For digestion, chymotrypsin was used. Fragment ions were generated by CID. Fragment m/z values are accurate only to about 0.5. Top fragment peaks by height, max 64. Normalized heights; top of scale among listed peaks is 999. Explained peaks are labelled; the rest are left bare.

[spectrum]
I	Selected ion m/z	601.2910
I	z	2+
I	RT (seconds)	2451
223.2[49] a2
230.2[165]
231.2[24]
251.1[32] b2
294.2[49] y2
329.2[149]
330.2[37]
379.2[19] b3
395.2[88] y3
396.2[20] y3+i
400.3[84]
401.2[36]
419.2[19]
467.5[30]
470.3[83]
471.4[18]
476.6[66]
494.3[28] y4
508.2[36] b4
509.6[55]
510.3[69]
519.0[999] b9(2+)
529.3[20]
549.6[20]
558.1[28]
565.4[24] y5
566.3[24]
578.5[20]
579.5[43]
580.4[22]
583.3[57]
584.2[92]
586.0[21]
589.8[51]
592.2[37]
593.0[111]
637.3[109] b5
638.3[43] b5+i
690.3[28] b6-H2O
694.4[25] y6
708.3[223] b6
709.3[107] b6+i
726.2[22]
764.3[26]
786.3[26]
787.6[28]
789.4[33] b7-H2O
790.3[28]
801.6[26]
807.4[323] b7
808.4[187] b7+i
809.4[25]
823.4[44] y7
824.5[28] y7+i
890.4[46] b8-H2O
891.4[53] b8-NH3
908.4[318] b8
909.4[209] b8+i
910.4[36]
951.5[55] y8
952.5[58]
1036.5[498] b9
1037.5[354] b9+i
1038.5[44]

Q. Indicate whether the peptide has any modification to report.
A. None.

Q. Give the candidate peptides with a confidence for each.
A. SYQEEAVTKF [0.99]

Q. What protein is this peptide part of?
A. Tripeptidyl-peptidase 1 (TPP1, O14773), residues 420 to 429.

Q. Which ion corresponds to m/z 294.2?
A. m/z 294.2 is labelled y2, which refers to the last 2 residues (KF), charge 1+.

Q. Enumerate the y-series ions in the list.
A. y2, y3, y4, y5, y6, y7 and y8.

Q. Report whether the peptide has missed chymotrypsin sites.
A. 1 altogether: after Y2.